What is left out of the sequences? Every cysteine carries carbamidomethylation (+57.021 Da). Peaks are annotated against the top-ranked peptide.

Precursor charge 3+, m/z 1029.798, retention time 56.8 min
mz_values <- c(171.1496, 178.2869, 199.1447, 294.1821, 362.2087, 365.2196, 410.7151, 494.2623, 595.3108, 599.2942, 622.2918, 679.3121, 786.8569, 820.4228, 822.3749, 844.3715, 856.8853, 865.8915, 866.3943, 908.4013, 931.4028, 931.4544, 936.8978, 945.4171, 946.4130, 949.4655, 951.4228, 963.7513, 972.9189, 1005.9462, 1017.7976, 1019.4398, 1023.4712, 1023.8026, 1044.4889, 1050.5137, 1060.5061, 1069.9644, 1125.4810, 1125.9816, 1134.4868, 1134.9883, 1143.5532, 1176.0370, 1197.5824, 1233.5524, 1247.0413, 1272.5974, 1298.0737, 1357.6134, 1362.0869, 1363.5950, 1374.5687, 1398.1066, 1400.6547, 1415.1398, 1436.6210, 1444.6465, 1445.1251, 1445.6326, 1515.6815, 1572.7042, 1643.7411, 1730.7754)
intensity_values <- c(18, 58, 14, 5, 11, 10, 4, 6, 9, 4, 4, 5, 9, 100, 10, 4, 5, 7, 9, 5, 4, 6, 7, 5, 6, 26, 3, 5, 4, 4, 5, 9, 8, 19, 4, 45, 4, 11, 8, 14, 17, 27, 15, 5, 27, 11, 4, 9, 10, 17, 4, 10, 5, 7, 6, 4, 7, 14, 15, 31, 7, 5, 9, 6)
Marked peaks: a2 171.1496, b2 199.1447, y2 294.1821, b3 362.2087, y3 365.2196, y7²⁺ 410.7151, y4 494.2623, y5 595.3108, y10²⁺ 599.2942, b5 622.2918, y11²⁺ 679.3121, b14²⁺ 786.8569, y7 820.4228, b15²⁺ 822.3749, y15²⁺ 844.3715, b16-H2O²⁺ 856.8853, b16²⁺ 865.8915, b16²⁺+i 866.3943, y16²⁺ 908.4013, b8 931.4028, y8-H2O 931.4544, b17-H2O²⁺ 936.8978, y8 949.4655, y25³⁺ 963.7513, y17²⁺ 972.9189, b18²⁺ 1019.4398, precursor-H2O³⁺ 1023.8026, b9 1044.4889, y9 1050.5137, b19²⁺ 1069.9644, b20-H2O²⁺ 1125.4810, b20-NH3²⁺ 1125.9816, b20²⁺ 1134.4868, b20²⁺+i 1134.9883, b10 1143.5532, y21²⁺ 1176.0370, y10 1197.5824, y22²⁺ 1233.5524, b22²⁺ 1247.0413, b11 1272.5974, y23²⁺ 1298.0737, y11 1357.6134, b24²⁺ 1362.0869, y24²⁺ 1363.5950, b12 1400.6547, y25-NH3²⁺ 1436.6210, y12 1444.6465, y25²⁺ 1445.1251, y25²⁺+i 1445.6326, y13 1515.6815, b14 1572.7042, b15 1643.7411, b16 1730.7754
Top candidate: VVYMEN(+0.98)GHIVEQGDASCFTEPQTEAFK (confidence 99%)
PTMs: deamidation on N6; Calculated monoisotopic mass: 3086.3638 Da; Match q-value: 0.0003; Source protein: Arginine transport ATP-binding protein ArtP (artP, P0AAF8); Protein's organism: Escherichia coli

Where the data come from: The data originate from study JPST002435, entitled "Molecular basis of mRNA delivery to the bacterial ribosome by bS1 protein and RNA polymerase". Organism(s): Escherichia coli. Enzyme used for proteolysis: trypsin. The fragmentation method was HCD, and the measurements were made on Orbitrap Fusion Lumos.